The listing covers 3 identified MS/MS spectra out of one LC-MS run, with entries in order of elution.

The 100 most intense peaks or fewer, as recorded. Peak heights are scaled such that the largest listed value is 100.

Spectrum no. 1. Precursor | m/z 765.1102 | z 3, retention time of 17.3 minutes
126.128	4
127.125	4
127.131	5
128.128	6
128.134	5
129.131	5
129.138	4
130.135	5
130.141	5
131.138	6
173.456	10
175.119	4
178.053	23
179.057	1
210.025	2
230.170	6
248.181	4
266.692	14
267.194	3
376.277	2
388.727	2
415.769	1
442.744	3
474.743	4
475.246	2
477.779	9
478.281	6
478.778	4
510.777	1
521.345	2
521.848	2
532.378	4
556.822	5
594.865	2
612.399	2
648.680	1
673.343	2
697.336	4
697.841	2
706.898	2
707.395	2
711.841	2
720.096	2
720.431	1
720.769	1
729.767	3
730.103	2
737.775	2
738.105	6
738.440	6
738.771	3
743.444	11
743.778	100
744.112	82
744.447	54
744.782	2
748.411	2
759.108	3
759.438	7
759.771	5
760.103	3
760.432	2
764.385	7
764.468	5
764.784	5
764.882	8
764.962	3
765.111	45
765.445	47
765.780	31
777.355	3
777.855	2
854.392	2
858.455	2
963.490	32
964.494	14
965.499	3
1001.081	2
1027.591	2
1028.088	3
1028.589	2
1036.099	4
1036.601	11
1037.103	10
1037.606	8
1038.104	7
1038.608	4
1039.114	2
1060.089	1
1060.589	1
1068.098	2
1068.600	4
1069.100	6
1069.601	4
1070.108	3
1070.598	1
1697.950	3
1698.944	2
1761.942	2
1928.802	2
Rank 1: [TMT6plex]-K[TMT6plex]GVAINM[Oxidation]VTEEDK[TMT6plex]R
Confidence in the match: 0.90
Elemental formula: C90[13C]12H176N23[15N]3O30S; Bonds covered: 5 of 13; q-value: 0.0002; Precursor neutral mass: 2292.309 Da
Peak annotations:
ion	m/z
y1	175.119
y2	532.378
y2(2+)	266.692
y4(2+)	388.727
b6(2+)	521.345
b7(2+)	594.865
b10(2+)	759.438
b12	1761.942
b13(2+)	1060.089
b12-64	1697.950
parent-64(3+)	743.778
parent-18(3+)	759.108
parent(3+)	765.111
cleaved tag	230.170
reporter ion	126.128
reporter ion	127.125
reporter ion	127.131
reporter ion	128.128
reporter ion	128.134
reporter ion	129.131
reporter ion	129.138
reporter ion	130.135
reporter ion	130.141
reporter ion	131.138
y2(2+)+i	267.194
b6(2+)+i	521.848
parent-64(3+)+i	744.112
parent-64(3+)+2i	744.447
parent-64(3+)+3i	744.782
parent(3+)+i	765.445
parent(3+)+2i	765.780
b13(2+)+i	1060.589
b12-64+i	1698.944

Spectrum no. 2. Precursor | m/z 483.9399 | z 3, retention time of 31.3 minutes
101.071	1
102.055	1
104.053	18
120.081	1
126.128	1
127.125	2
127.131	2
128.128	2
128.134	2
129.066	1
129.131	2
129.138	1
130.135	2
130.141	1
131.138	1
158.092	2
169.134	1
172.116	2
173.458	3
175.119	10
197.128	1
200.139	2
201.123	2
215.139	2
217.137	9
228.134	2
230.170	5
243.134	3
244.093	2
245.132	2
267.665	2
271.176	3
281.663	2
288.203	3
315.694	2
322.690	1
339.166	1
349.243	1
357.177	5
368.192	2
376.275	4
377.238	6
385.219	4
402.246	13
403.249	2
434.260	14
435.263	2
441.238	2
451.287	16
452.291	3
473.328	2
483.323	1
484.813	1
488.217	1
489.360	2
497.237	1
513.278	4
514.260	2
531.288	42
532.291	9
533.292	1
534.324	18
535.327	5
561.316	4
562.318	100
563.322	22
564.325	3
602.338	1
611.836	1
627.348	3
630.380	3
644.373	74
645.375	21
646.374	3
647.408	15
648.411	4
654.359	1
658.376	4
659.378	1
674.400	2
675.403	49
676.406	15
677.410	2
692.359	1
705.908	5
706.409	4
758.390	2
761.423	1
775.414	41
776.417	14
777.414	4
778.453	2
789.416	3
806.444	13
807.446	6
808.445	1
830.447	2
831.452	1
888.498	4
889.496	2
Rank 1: [TMT6plex]-FGQIMIENLR
Confidence in the match: 0.99
Elemental formula: C62[13C]4H109N16[15N]O17S; Bonds covered: 9 of 9; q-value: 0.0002; Precursor neutral mass: 1448.798 Da
Peak annotations:
ion	m/z
y1	175.119
y2	288.203
y3	402.246
y4	531.288
y5	644.373
y5(2+)	322.690
y6	775.414
y7	888.498
b1	377.238
b2	434.260
b3	562.318
b4	675.403
b5	806.444
y1-17	158.092
y2-17	271.176
y3-17	385.219
y4-18	513.278
y4-17	514.260
y5-17	627.348
y6-17	758.390
b4-17	658.376
b5-17	789.416
a1	349.243
a3	534.324
a4	647.408
a5	778.453
int NL-28	200.139
int IE-28	215.139
int IM-28	217.137
int NL	228.134
int IE	243.134
int EN	244.093
int IM	245.132
int IEN-18	339.166
int IEN	357.177
int MIEN	488.217
Imm-Q	101.071
Imm-E	102.055
Imm-M	104.053
Imm-F	120.081
cleaved tag	230.170
reporter ion	126.128
reporter ion	127.125
reporter ion	127.131
reporter ion	128.128
reporter ion	128.134
reporter ion	129.131
reporter ion	129.138
reporter ion	130.135
reporter ion	130.141
reporter ion	131.138
y3+i	403.249
b2+i	435.263
y4+i	532.291
y4+2i	533.292
a3+i	535.327
b3+i	563.322
b3+2i	564.325
y5+i	645.375
y5+2i	646.374
a4+i	648.411
b4-17+i	659.378
b4+i	676.406
b4+2i	677.410
y6+i	776.417
y6+2i	777.414
b5+i	807.446
b5+2i	808.445
y7+i	889.496

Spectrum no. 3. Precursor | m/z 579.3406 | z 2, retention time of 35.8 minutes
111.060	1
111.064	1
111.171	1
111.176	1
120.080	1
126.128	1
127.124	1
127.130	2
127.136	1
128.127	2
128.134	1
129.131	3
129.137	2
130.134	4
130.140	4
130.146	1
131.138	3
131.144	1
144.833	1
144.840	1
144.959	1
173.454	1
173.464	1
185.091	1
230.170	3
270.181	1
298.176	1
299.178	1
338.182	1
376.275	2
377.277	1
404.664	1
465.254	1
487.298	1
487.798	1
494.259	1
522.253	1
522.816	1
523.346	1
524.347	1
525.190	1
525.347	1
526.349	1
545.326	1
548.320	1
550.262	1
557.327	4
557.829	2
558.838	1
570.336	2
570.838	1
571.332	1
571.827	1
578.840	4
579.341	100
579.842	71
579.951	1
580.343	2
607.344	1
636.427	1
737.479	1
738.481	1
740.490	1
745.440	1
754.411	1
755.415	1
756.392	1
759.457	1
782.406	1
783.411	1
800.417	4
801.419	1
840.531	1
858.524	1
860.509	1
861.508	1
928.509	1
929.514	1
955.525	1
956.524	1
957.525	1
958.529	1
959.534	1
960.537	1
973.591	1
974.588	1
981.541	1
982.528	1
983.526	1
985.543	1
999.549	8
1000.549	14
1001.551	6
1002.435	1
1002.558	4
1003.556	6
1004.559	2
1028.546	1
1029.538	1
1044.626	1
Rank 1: [Acetyl]-AAIQDGLAK[TMT6plex]
Confidence in the match: 0.90
Elemental formula: C48[13C]4H89N12[15N]O16; Bonds covered: 4 of 8; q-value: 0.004; Precursor neutral mass: 1156.667 Da
Peak annotations:
ion	m/z
y1	376.275
y6	860.509
y7	973.591
y7(2+)	487.298
y8	1044.626
y8(2+)	522.816
b2	185.091
b3	298.176
b8	782.406
a3	270.181
a8	754.411
parent-18(2+)	570.336
parent(2+)	579.341
cleaved tag	230.170
reporter ion	126.128
reporter ion	127.124
reporter ion	127.130
reporter ion	127.136
reporter ion	128.127
reporter ion	128.134
reporter ion	129.131
reporter ion	129.137
reporter ion	130.134
reporter ion	130.140
reporter ion	130.146
reporter ion	131.138
reporter ion	131.144
y1+i	377.277
y7(2+)+i	487.798
parent-18(2+)+i	570.838
parent(2+)+i	579.842
parent(2+)+2i	580.343
a8+i	755.415
b8+i	783.411
y6+i	861.508
y7+i	974.588

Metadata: The sample was sourced from Homo sapiens. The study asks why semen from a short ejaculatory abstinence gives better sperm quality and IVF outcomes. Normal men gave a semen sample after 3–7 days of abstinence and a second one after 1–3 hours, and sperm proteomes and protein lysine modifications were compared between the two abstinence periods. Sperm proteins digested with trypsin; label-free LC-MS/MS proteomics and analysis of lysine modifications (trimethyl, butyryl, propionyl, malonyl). Sample conditions: material: sperm from semen; clinical group: normal. Proteins were proteolysed with trypsin. Note that the data were acquired on Orbitrap Fusion with HCD fragmentation.